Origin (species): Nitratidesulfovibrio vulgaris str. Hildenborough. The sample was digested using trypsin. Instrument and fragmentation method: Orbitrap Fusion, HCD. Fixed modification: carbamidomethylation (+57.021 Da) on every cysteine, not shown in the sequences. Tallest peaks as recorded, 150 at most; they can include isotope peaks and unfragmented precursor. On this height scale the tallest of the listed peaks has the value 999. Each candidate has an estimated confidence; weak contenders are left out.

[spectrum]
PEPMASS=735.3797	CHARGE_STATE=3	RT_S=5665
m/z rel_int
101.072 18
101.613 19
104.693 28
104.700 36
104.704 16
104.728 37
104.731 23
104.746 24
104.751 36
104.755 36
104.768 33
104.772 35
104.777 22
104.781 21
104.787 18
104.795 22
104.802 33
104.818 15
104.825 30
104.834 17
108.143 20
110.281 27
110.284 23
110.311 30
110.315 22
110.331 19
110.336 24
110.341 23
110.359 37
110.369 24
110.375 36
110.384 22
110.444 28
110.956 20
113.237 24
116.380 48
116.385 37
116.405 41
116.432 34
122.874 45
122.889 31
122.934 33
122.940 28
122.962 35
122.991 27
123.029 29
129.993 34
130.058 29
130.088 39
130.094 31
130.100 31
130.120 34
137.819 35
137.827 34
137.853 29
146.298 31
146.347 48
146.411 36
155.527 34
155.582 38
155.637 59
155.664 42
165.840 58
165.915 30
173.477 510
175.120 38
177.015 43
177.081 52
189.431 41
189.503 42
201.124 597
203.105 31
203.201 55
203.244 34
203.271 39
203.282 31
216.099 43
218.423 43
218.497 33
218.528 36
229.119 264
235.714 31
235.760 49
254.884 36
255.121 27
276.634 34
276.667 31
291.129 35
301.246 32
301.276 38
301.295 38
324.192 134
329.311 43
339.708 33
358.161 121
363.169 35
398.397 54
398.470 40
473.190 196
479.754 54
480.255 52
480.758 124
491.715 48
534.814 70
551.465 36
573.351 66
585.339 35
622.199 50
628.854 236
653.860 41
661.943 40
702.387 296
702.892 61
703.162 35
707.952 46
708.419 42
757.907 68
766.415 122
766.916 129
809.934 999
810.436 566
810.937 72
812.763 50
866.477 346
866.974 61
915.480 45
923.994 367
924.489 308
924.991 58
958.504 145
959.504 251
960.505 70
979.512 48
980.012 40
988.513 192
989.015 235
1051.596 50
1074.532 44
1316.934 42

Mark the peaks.
m/z 175.120: y1 +R
m/z 573.351: y4 +EIR
m/z 534.814: y9++
m/z 585.339: y10++ +T
m/z 628.854: y11++ +S
m/z 702.387: y12++ +F
m/z 766.415: y13++ +Q
m/z 809.934: y14++ +S
m/z 866.477: y15++ +I
m/z 923.994: y16++ +D
m/z 988.513: y17++ +E
m/z 229.119: b2 +DL
m/z 358.161: b3 +E
m/z 473.190: b4 +D
m/z 1051.596: y9-NH3
m/z 757.907: y13-NH3++
m/z 915.480: y16-NH3++
m/z 979.512: y17-H2O++
m/z 201.124: a2
m/z 216.099: internal SQ
m/z 363.169: internal SQF
m/z 101.072: Imm-Q
m/z 702.892: y12++ M+1
m/z 766.916: y13++ M+1
m/z 810.436: y14++ M+1
m/z 810.937: y14++ M+2
m/z 866.974: y15++ M+1
m/z 924.489: y16++ M+1
m/z 924.991: y16++ M+2
m/z 980.012: y17-H2O++ M+1
m/z 989.015: y17++ M+1

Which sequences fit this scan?
1. DLEDISQFSTPAVLDEIRR: firm, 99%

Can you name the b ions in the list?
b2, b3 and b4.

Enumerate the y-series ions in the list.
y1, y4, y9, y10, y11, y12, y13, y14, y15, y16 and y17.

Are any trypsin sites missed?
Uncut after R18; total 1.